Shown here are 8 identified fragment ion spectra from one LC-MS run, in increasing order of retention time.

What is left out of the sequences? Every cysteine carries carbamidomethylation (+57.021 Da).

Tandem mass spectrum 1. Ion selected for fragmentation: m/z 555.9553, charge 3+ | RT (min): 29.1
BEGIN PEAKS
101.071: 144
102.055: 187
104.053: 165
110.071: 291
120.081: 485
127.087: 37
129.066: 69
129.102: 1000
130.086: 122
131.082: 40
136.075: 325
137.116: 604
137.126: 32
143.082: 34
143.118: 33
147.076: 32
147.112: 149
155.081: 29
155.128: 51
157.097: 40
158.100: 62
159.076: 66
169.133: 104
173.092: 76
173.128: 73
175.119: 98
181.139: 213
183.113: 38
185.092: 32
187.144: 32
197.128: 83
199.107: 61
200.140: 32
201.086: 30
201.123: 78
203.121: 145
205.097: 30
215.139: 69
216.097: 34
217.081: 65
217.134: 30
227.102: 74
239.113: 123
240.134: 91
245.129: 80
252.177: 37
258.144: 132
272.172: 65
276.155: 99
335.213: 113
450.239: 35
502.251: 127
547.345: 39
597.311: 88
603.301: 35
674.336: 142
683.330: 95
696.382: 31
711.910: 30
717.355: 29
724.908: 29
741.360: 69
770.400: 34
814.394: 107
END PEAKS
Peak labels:
- y1-H2O, 129.102
- b2-H2O^2, 120.081
- E immonium, 102.055
- y1, 147.112
- Q immonium, 101.071
- y6, 674.336
- y2-H2O, 258.144
- y4, 502.251
- y1-NH3, 130.086
- y2, 276.155
- b2-NH3, 240.134
- y10^2, 597.311
- y5, 603.301
- b6, 717.355
Peptide matches:
1. KQSEPFFKATPEEK (confidence 99%)
Mods: none
Formula: C76H116N18O24
Explained intensity: 40%
Order not fixed by the main ion series: K1-E4, P5-F6, F7-K8, P11-E12

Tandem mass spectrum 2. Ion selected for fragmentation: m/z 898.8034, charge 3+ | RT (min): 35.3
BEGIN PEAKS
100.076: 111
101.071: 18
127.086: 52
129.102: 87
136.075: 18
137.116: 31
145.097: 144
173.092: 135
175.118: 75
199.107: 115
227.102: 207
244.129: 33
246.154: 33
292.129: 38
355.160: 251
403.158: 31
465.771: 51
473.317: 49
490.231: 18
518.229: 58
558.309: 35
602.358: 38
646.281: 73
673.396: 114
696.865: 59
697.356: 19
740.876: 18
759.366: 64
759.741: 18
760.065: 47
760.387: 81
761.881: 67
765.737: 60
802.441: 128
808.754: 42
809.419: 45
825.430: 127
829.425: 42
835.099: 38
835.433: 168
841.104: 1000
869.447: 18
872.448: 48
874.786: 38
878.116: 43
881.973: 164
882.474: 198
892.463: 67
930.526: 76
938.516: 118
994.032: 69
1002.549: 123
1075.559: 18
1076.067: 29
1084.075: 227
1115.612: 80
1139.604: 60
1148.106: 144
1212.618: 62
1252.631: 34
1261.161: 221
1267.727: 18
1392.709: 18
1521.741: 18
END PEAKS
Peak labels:
- y21^3, 841.104
- internal PEQ, 355.160
- y18^2, 1084.075
- y21^2, 1261.161
- internal PE, 227.102
- y15^2+i, 882.474
- y15^2, 881.973
- a2, 145.097
- y19^2, 1148.106
- b2, 173.092
- y7, 802.441
- y14^2, 825.430
- y17^2, 1002.549
- y16^2, 938.516
- internal TP, 199.107
- y6, 673.396
- y10, 1115.612
- y8, 930.526
- y1, 175.118
- internal PEQYQ, 646.281
- y17-NH3^2, 994.032
- precursor-H2O^3, 892.463
- internal PEQYQI, 759.366
- y20^2, 1212.618
- y19-NH3^2, 1139.604
- y12^2, 696.865
- y8^2, 465.771
- y4, 473.317
- y20^3, 808.754
- y22^3, 874.786
- internal QY, 292.129
- y5, 602.358
- y10^2, 558.309
- y21-NH3^2, 1252.631
- y2, 246.154
- y18-NH3^2+i, 1076.067
- Y immonium, 136.075
- y13, 1521.741
- y12, 1392.709
- Q immonium, 101.071
- y18-NH3^2, 1075.559
Peptide matches:
1. ATPEQYQILKENYGQKEAEKVAR picked at isotope +1 (confidence 90%)
Mods: none
Formula: C118H189N33O39
Explained intensity: 80%
Order not fixed by the main ion series: N12-Y13, G14-Q15, K20-V21

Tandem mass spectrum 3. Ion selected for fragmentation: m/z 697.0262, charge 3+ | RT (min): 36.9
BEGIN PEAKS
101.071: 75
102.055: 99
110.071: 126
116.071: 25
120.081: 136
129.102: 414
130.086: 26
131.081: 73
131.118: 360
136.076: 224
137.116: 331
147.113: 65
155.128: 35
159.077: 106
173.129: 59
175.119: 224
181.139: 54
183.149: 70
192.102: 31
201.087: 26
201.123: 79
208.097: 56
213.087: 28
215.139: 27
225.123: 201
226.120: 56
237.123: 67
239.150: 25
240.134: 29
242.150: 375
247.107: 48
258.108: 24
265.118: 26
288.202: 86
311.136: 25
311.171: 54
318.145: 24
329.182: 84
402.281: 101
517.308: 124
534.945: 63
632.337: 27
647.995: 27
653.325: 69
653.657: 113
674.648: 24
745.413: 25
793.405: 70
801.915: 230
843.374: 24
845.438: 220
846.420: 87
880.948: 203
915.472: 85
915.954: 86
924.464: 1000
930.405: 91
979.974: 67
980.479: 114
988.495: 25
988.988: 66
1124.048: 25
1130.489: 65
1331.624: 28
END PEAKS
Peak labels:
- y16^2, 924.464
- b2, 242.150
- y13^2, 801.915
- y1, 175.119
- y14^2, 845.438
- y15^2, 880.948
- b2-NH3, 225.123
- y4, 517.308
- y17-NH3^2+i, 980.479
- internal SA, 159.077
- y3, 402.281
- E immonium, 102.055
- y16-NH3^2, 915.954
- b3, 329.182
- Q immonium, 101.071
- internal SA-CO, 131.081
- y13-NH3^2, 793.405
- b7-H2O, 653.325
- y17-NH3^2, 979.974
- b3-H2O, 311.171
- y5, 632.337
- y6, 745.413
- y17^2, 988.495
Peptide matches:
1. LQSASPSTRWTELDDVKR (confidence 99%)
Mods: none
Formula: C89H145N27O31
Explained intensity: 53%
Order not fixed by the main ion series: P6-E12, V16-K17

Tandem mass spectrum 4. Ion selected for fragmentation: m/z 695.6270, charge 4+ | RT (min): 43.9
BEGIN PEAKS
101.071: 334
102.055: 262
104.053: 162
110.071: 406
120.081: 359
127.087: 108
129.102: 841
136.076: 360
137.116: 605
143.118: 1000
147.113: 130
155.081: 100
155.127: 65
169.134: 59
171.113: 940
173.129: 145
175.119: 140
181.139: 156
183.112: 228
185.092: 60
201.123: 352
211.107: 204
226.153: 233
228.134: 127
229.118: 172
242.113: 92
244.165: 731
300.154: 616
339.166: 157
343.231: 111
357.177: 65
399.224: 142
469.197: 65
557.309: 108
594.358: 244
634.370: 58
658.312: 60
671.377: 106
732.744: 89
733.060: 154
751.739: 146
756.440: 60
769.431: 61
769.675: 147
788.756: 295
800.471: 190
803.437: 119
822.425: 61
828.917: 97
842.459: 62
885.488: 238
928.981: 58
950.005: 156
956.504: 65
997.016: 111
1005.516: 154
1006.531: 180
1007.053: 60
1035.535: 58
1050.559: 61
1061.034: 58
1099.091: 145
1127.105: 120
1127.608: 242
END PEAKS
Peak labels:
- a2, 143.118
- b2, 171.113
- y1-H2O, 129.102
- y2, 244.165
- b3, 300.154
- H immonium, 110.071
- F immonium, 120.081
- internal SL, 201.123
- Q immonium, 101.071
- E immonium, 102.055
- y21^2+i, 1127.608
- y16^2, 885.488
- y2-H2O, 226.153
- internal SL-H2O, 183.112
- internal VE-H2O, 211.107
- y7, 800.471
- internal VE, 229.118
- M immonium, 104.053
- internal EVQ-H2O, 339.166
- y17^2, 950.005
- y21^3, 751.739
- internal SL-CO, 173.129
- b4, 399.224
- y1, 147.113
- internal VQ, 228.134
- y21^2, 1127.105
- y3, 343.231
- internal PTMKV, 557.309
- internal GP-CO, 127.087
- y18^3, 671.377
- internal GP, 155.081
- internal GPS, 242.113
- internal EVQ, 357.177
- internal PS, 185.092
Peptide matches:
1. AVEVQGPSLESGDHGKIKFPTMKVPK (confidence 90%)
Mods: none
Formula: C124H203N33O37S
Explained intensity: 71%
Order not fixed by the main ion series: A1-V2, G6-S8, S11-F19, P20-K23

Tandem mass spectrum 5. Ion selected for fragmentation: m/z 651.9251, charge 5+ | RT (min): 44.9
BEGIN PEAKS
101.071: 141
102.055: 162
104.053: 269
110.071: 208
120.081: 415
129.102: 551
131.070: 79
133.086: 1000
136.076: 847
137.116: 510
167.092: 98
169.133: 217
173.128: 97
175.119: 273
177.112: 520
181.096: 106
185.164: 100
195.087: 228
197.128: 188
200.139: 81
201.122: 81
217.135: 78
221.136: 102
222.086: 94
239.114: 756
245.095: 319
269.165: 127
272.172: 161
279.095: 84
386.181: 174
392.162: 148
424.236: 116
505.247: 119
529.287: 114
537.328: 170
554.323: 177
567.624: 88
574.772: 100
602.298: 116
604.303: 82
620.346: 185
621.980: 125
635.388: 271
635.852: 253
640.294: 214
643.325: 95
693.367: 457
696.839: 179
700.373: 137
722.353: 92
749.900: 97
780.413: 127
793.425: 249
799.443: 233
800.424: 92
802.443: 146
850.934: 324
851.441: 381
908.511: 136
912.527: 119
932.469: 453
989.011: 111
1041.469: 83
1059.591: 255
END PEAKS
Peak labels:
- Y immonium, 136.076
- b2, 239.114
- y11^2, 693.367
- y15^2, 932.469
- F immonium, 120.081
- y14^2+i, 851.441
- y14^2, 850.934
- y1, 175.119
- M immonium, 104.053
- y10^2, 635.852
- y13^2, 793.425
- b13^2, 640.294
- H immonium, 110.071
- b14^2, 696.839
- y9^2, 554.323
- b3, 386.181
- y4, 537.328
- E immonium, 102.055
- y7, 908.511
- y4^2, 269.165
- y6, 780.413
- y15^3, 621.980
- y10^3, 424.236
- y13^3, 529.287
- y16^2, 989.011
- b12^2, 574.772
- y12^2, 749.900
- internal SL-CO, 173.128
- y18^3, 722.353
- y14^3, 567.624
- internal YD, 279.095
- y27^5, 604.303
- internal AK, 200.139
- internal SL, 201.122
Peptide matches:
1. THFGGGKTTGFGMIYDSLDYAKKNEPKHR (confidence 99%)
Mods: none
Formula: C145H219N41O43S
Explained intensity: 54%
Order not fixed by the main ion series: T1-H2, G4-F11, A21-K22, N24-E25, P26-H28

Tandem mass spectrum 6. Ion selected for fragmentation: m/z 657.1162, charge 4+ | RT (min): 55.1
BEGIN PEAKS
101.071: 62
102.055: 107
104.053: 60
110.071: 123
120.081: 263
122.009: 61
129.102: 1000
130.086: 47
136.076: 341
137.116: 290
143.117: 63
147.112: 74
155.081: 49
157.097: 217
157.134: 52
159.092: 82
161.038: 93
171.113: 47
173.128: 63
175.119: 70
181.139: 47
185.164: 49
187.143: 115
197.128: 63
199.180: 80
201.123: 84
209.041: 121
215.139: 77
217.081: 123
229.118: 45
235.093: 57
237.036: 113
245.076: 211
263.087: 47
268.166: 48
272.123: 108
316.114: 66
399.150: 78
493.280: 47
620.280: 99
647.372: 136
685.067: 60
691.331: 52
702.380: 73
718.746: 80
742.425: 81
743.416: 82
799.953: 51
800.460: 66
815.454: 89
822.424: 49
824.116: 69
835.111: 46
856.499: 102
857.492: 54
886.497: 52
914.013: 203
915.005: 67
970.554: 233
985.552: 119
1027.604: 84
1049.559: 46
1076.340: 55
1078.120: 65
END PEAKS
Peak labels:
- a2, 129.102
- y16^2, 970.554
- b2, 157.097
- y15^2, 914.013
- y16^3, 647.372
- y8, 985.552
- b3, 272.123
- E immonium, 102.055
- y14^2, 856.499
- y12^2, 743.416
- y19^3, 742.425
- y18^3, 718.746
- y1, 147.112
- internal DEA, 316.114
- y13^2+i, 800.460
- Q immonium, 101.071
- y17^3, 685.067
- y13^2, 799.953
- y8^2, 493.280
- y1-NH3, 130.086
Peptide matches:
1. GVDEATIIDILTKRN[Deamidated]NAQRQQIK (confidence 85%)
Mods: deamidation on N15
Formula: C111H193N35O38
Explained intensity: 43%
Order not fixed by the main ion series: G1-V2, T12-N15, N16-I22

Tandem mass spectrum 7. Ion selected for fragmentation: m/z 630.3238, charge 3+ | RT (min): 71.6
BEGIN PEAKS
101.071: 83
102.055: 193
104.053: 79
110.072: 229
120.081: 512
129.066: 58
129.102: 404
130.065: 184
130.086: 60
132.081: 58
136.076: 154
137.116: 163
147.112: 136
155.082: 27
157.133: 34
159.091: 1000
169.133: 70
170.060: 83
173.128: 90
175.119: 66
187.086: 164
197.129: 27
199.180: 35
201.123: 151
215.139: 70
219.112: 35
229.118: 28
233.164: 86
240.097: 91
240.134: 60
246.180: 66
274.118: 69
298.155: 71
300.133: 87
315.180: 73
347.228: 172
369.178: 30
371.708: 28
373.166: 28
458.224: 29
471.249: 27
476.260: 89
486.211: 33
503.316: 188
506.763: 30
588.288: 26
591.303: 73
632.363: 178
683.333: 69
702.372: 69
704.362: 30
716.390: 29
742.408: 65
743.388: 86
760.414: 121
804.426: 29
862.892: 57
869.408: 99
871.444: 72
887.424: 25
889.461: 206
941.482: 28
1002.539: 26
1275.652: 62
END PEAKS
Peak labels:
- W immonium, 159.091
- y1-H2O, 129.102
- y8, 889.461
- E immonium, 102.055
- y5, 503.316
- y6, 632.363
- y3, 347.228
- internal VT, 201.123
- y1, 147.112
- y7, 760.414
- b6-H2O, 869.408
- internal VT-CO, 173.128
- b2, 300.133
- y7-NH3, 743.388
- Q immonium, 101.071
- internal WK, 315.180
- y8-H2O, 871.444
- y4-NH3^2, 215.139
- internal SW, 274.118
- b5-H2O, 683.333
- y12^2, 702.372
- y2, 246.180
- y7-H2O, 742.408
- y11, 1275.652
- y1-NH3, 130.086
- b3, 486.211
- a3, 458.224
- y7-H2O^2, 371.708
- internal WW, 373.166
- y9, 1002.539
- internal WWKS, 588.288
- b6, 887.424
Peptide matches:
1. [Acetyl]-AWWKSWIEQEGVTVK (confidence 99%)
Mods: acetylation on the N-terminus
Formula: C90H129N21O24
Explained intensity: 60%
Order not fixed by the main ion series: A1-W2, S5-W6, G11-V12

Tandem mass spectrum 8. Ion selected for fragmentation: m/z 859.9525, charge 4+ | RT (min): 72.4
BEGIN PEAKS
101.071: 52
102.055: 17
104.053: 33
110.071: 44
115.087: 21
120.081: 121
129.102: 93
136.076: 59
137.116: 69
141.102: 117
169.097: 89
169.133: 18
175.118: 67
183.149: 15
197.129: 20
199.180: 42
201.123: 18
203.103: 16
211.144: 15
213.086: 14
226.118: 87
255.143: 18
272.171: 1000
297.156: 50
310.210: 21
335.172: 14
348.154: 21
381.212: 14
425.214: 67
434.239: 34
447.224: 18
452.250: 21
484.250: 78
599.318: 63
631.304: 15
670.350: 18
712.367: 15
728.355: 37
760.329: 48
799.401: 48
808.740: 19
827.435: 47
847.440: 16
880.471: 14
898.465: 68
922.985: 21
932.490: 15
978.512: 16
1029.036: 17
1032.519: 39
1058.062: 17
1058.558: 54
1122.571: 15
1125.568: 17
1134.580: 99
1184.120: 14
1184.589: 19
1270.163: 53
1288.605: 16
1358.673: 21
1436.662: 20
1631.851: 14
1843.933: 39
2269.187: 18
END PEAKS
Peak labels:
- y2, 272.171
- F immonium, 120.081
- a2, 141.102
- b2, 169.097
- internal PQ, 226.118
- y4, 484.250
- b9, 898.465
- y1, 175.118
- internal PQAQ, 425.214
- b6, 599.318
- y22^2, 1270.163
- Q immonium, 101.071
- internal PQA, 297.156
- b8, 799.401
- b5-H2O, 434.239
- internal FAE, 348.154
- b5, 452.250
- internal PVL, 310.210
- internal VP, 197.129
- internal VP-CO, 169.133
- internal VFAE, 447.224
- b7, 670.350
- y2-NH3, 255.143
- y18^2, 1058.062
- E immonium, 102.055
- internal PSVFAE, 631.304
- b4-H2O, 335.172
- internal PPSV, 381.212
- internal DP, 213.086
Peptide matches:
1. APPSVFAEVPQAQPVLVFKLTADFREDPDPR (confidence 90%)
Mods: none
Formula: C158H242N40O46
Explained intensity: 68%
Order not fixed by the main ion series: A1-P2, P3-V5, P10-Q13, P14-D27, P28-D29

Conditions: Derived from Homo sapiens. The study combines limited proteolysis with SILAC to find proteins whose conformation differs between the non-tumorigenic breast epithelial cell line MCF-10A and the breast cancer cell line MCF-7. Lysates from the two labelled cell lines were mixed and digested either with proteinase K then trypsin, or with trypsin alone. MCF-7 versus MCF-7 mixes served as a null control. Sample conditions: material: cell lysate; method: SILAC, Q Exactive; silac pair: MCF-10A vs MCF-7. The protease here was trypsin. Fragmentation | HCD.